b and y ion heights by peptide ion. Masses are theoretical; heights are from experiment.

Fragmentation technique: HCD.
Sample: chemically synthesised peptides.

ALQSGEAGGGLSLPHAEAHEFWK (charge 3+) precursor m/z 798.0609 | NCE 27
pic 147.113 / 10.8 y1;
pic 185.128 / 27.0 b2;
pic 313.187 / 27.6 b3;
pic 333.192 / 7.3 y2;
pic 400.219 / 8.1 b4;
pic 457.241 / 6.1 b5;
pic 480.261 / 8.0 y3;
pic 577.773 / 5.8 y9^2;
pic 586.283 / 7.0 b6;
pic 609.303 / 7.1 y4;
pic 626.299 / 24.1 y10^2;
pic 657.320 / 6.6 b7;
pic 682.841 / 6.5 y11^2;
pic 688.352 / 4.4 b15^2;
pic 726.357 / 11.7 y12^2;
pic 782.899 / 5.7 y13^2;
pic 811.410 / 14.6 y14^2;
pic 817.399 / 7.6 y6;
pic 839.920 / 14.3 y15^2;
pic 868.431 / 85.6 y16^2;
pic 903.950 / 68.1 y17^2;
pic 946.442 / 5.6 y7;
pic 968.471 / 23.3 y18^2;
pic 996.982 / 55.9 y19^2;
pic 1017.479 / 10.6 y8;
pic 1040.498 / 100.0 y20^2;
pic 1104.527 / 19.8 y21^2;
pic 1154.538 / 6.7 y9;
pic 1251.591 / 33.5 y10

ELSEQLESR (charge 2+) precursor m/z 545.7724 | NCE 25
pic 175.119 / 6.9 y1;
pic 243.134 / 36.5 b2;
pic 262.151 / 45.8 y2;
pic 316.672 / 6.0 y5^2;
pic 330.166 / 4.9 b3;
pic 381.193 / 6.0 y6^2;
pic 391.194 / 62.5 y3;
pic 424.709 / 26.5 y7^2;
pic 459.209 / 4.3 b4;
pic 481.251 / 8.9 y8^2;
pic 504.278 / 71.3 y4;
pic 587.267 / 6.1 b5;
pic 632.336 / 59.9 y5;
pic 700.351 / 2.9 b6;
pic 761.379 / 26.7 y6;
pic 848.411 / 100.0 y7

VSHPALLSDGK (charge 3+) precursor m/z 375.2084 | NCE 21
pic 147.113 / 3.6 y1;
pic 162.587 / 0.3 b3^2;
pic 187.108 / 2.3 b2;
pic 203.600 / 6.3 y4^2;
pic 204.134 / 46.7 y2;
pic 211.113 / 0.4 b4^2;
pic 246.632 / 15.4 b5^2;
pic 260.142 / 13.0 y5^2;
pic 303.174 / 6.5 b6^2;
pic 316.684 / 1.6 y6^2;
pic 319.161 / 13.2 y3;
pic 324.167 / 15.0 b3;
pic 359.716 / 3.3 b7^2;
pic 400.729 / 15.3 y8^2;
pic 403.232 / 1.3 b8^2;
pic 406.193 / 100.0 y4;
pic 421.219 / 1.5 b4;
pic 460.745 / 1.6 b9^2;
pic 469.259 / 6.0 y9^2;
pic 489.256 / 0.4 b10^2;
pic 492.257 / 43.0 b5;
pic 512.775 / 88.4 y10^2;
pic 519.277 / 52.6 y5;
pic 605.341 / 77.8 b6;
pic 632.361 / 14.0 y6;
pic 703.398 / 2.9 y7;
pic 718.425 / 5.2 b7;
pic 800.451 / 54.5 y8;
pic 805.457 / 0.3 b8

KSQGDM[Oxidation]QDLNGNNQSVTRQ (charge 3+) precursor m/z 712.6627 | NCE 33
pic 147.076 / 17.2 y1;
pic 216.134 / 8.2 b2;
pic 258.624 / 1.1 b5^2;
pic 303.178 / 24.8 y2;
pic 332.142 / 5.8 b6^2;
pic 344.193 / 13.8 b3;
pic 359.696 / 1.4 y6^2;
pic 396.171 / 3.2 b7^2;
pic 401.214 / 3.1 b4;
pic 404.225 / 63.4 y3;
pic 416.717 / 2.3 y7^2;
pic 453.685 / 21.1 b8^2;
pic 503.294 / 40.5 y4;
pic 510.227 / 2.5 b9^2;
pic 516.241 / 18.3 b5;
pic 559.271 / 0.9 y10^2;
pic 567.248 / 1.7 b10^2;
pic 590.326 / 100.0 y5;
pic 595.759 / 9.4 b11^2;
pic 652.780 / 1.7 b12^2;
pic 663.277 / 12.1 b6;
pic 709.802 / 4.8 b13^2;
pic 718.384 / 33.2 y6;
pic 773.831 / 3.0 b14^2;
pic 791.335 / 12.8 b7;
pic 832.427 / 27.1 y7;
pic 906.362 / 41.3 b8;
pic 946.470 / 8.5 y8;
pic 995.456 / 1.5 b18^2;
pic 1003.492 / 19.8 y9;
pic 1019.446 / 11.6 b9;
pic 1117.534 / 15.7 y10;
pic 1133.489 / 7.2 b10;
pic 1190.511 / 2.6 b11;
pic 1230.619 / 1.4 y11;
pic 1304.554 / 1.8 b12